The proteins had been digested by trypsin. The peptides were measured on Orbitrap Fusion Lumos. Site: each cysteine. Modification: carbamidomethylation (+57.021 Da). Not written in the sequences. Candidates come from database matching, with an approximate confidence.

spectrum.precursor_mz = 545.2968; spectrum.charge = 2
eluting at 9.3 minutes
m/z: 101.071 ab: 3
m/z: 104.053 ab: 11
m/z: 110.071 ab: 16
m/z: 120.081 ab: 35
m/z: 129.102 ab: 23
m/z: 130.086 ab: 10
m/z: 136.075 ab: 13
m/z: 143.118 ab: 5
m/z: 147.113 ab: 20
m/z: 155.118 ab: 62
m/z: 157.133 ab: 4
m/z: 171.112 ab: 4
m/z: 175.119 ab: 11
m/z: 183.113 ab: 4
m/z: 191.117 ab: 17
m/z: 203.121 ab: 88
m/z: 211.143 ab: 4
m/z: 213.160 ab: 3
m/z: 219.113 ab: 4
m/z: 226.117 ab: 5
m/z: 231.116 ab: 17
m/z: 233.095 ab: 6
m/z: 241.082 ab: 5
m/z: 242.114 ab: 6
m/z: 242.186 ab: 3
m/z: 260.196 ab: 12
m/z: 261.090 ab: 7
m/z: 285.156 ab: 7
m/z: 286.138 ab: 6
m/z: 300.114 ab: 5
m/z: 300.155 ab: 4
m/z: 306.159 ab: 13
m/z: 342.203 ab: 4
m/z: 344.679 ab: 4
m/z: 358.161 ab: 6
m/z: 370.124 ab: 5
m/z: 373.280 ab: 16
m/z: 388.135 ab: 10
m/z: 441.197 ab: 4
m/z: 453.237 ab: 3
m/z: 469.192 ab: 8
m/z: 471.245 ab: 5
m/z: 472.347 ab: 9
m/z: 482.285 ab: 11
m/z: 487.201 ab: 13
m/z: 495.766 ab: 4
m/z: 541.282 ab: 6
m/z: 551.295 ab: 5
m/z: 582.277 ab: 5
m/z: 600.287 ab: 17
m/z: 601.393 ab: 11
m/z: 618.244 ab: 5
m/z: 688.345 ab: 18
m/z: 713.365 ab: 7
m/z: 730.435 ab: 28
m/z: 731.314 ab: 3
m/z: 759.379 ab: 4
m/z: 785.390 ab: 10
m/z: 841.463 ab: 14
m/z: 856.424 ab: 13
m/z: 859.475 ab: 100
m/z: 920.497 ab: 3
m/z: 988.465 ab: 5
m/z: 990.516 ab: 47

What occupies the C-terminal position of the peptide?
Lysine (K)

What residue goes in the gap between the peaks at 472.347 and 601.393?
The step is 129.046; glutamate (E) has residue mass 129.043 and matches it.

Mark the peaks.
147.113 (y1+), 260.196 (y2+), 373.280 (y3+), 472.347 (y4+), 601.393 (y5+), 730.435 (y6+), 859.475 (y7+), 990.516 (y8+), 495.766 (y8++), 231.116 (b2+), 618.244 (b5+), 129.102 (y1-H2O+), 130.086 (y1-NH3+), 242.186 (y2-H2O+), 841.463 (y7-H2O+), 203.121 (a2+), 213.160 (internal VL), 233.095 (internal ME-CO), 261.090 (internal ME), 342.203 (internal EVL), 358.161 (internal EEV), 370.124 (internal EEE-H2O), 388.135 (internal EEE), 471.245 (internal EEVL), 487.201 (internal EEEV), 104.053 (imm M)

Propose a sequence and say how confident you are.
#1 VMEEEVLIK	99%

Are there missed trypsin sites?
None.

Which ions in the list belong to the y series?
y1, y2, y3, y4, y5, y6, y7 and y8.

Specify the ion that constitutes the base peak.
m/z 859.475 corresponds to y7+, i.e. the last 7 residues (EEEVLIK), charge 1+.